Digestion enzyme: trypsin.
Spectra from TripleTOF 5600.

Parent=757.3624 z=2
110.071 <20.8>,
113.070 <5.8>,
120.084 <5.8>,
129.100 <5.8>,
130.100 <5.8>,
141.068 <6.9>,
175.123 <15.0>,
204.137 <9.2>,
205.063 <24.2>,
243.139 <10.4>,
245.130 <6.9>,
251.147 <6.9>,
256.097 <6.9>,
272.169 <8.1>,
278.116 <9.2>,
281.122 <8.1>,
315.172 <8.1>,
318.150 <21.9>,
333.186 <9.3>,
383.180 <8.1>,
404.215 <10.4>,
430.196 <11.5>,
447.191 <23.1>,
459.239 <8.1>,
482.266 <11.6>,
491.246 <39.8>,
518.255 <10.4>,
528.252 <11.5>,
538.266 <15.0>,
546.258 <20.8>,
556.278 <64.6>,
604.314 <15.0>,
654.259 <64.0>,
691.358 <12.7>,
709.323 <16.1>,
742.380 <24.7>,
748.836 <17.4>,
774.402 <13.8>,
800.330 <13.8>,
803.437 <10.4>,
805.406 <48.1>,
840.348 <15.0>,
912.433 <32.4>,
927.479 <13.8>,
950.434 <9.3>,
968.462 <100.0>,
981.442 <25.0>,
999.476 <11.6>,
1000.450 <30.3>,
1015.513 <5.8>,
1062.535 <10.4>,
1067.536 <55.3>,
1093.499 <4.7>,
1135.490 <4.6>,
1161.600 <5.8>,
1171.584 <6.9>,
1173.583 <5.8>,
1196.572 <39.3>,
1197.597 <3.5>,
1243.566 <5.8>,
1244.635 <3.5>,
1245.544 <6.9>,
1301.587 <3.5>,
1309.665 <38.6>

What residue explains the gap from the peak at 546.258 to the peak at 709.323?
Observed 163.065, residue mass 163.063, matched to tyrosine (Y).

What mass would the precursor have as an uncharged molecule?
Neutral mass: 1512.710 Da; formula: (m/z − 1.00728) × 2.

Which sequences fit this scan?
GM[+15.9949]LEVYNSLSAEGK (confident, 99%)

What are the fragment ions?
ion	m/z
y2	204.137
b2	205.063
YN internal	278.116
y3-H2O	315.172
b3	318.150
y4	404.215
b4	447.191
y5	491.246
b5-H2O	528.252
b5	546.258
y7	691.358
b6	709.323
p-NH3²⁺	748.836
y8	805.406
y9	968.462
y10	1067.536
b10-NH3	1093.499
y11	1196.572
y12	1309.665

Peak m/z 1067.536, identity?
m/z: 1067.536 | Ion: y10 | Description: the last 10 residues (VYNSLSAEGK), charge 1+